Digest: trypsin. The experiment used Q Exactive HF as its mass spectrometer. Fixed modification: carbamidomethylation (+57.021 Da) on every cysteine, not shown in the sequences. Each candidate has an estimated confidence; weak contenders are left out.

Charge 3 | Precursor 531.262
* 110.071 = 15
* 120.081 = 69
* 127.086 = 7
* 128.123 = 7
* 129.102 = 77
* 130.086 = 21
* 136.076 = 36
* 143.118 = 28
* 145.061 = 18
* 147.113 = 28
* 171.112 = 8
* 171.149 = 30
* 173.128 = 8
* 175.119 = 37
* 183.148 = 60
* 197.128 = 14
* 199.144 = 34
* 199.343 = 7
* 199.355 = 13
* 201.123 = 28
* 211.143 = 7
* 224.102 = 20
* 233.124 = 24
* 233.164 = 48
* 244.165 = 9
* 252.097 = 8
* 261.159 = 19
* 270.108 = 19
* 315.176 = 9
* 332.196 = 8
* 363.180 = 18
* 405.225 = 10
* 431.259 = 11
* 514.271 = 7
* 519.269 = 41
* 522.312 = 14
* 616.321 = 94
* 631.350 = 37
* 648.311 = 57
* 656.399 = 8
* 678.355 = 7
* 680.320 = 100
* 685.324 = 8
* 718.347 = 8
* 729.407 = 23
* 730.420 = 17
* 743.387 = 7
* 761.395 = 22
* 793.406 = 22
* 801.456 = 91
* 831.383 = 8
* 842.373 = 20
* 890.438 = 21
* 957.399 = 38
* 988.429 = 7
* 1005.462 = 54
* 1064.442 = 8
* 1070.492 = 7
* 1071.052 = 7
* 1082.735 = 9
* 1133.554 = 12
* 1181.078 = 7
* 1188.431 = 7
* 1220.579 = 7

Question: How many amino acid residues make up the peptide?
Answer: It contains 15 residues.

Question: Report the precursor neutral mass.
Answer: 1590.764 Da, the result of (m/z minus 1.00728) times 3.

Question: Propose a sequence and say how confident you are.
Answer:
1. SGGGLSKDEIENMVR | very high, 99%

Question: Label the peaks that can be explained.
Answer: 145.061 is b2; 175.119 is y1; 405.225 is y3; 519.269 is y4; 648.311 is y5; 743.387 is y6-H2O; 761.395 is y6; 831.383 is b9; 890.438 is y7; 988.429 is y8-NH3; 1005.462 is y8; 1133.554 is y9; 1220.579 is y10
Further peaks fit a co-eluting peptide: FIAVGTQLGR (2+), giving 261.159 is b2; 332.196 is b3; 631.350 is y6; 730.420 is y7; 801.456 is y8